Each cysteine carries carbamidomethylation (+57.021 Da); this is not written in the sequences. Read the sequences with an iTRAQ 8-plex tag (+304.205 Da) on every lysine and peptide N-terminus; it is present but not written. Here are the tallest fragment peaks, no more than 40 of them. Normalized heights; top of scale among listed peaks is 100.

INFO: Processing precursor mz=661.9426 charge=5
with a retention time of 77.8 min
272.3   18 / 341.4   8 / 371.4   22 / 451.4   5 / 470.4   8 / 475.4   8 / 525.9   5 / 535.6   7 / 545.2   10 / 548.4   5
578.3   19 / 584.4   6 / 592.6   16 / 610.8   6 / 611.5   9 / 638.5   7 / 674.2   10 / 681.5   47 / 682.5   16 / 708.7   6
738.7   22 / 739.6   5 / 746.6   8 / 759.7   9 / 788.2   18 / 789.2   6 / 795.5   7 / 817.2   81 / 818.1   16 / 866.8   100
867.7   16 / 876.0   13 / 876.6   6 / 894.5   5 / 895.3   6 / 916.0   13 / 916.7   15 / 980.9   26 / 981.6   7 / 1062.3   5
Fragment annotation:
- 272.3: y2
- 341.4: y6++
- 371.4: y3
- 470.4: y4
- 475.4: b2
- 525.9: b7++
- 584.4: y5
- 592.6: y10++
- 638.5: b3
- 674.2: y11++
- 681.5: y6
- 682.5: y6 isotope
- 738.7: y12++
- 759.7: b11++
- 788.2: y13++
- 817.2: b12++
- 866.8: b13++
- 916.0: b14++
- 980.9: b15++
- 1062.3: b16++
First choice: AVYLGELSHDQDVVEYIM[Oxidation]NQPNVVPR
How sure: confident
Elemental formula: C139[13C]7H229N38[15N]O46S | Mass error: +1.9 ppm | Bonds covered: 14 of 25 | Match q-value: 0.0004 | Precursor neutral mass: 3304.677 Da

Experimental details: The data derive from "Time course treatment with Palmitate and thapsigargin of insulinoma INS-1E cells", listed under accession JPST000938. The origin of the sample is Rattus rattus. The sample: material: INS-1E insulinoma cells; strain: INS-1E. Protease: trypsin. Instrument used: LTQ Orbitrap Velos. Fragmentation used: CID. Fragments were measured at unit resolution, so match them within 0.5 m/z.